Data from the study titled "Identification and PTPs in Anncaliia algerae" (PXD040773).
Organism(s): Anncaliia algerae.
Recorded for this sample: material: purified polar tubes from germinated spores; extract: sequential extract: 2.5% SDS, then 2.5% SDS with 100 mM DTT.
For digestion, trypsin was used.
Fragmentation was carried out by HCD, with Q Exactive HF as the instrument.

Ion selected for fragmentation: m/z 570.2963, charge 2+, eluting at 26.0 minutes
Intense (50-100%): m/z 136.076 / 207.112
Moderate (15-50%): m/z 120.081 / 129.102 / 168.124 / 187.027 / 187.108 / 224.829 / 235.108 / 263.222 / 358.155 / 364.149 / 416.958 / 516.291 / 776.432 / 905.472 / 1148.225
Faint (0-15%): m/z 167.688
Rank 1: AYEFININR (0.90)
PTMs: none
Elemental formula: C52H78N14O15
Matched intensity: 59%
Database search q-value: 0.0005
Species: Anncaliia algerae
Measured neutral mass: 1138.578 Da
Peak labels: y4+ = 516.29; y6+ = 776.43; y7+ = 905.47; b2+ = 235.11; b3+ = 364.15; a2+ = 207.11; immonium F = 120.08; immonium Y = 136.08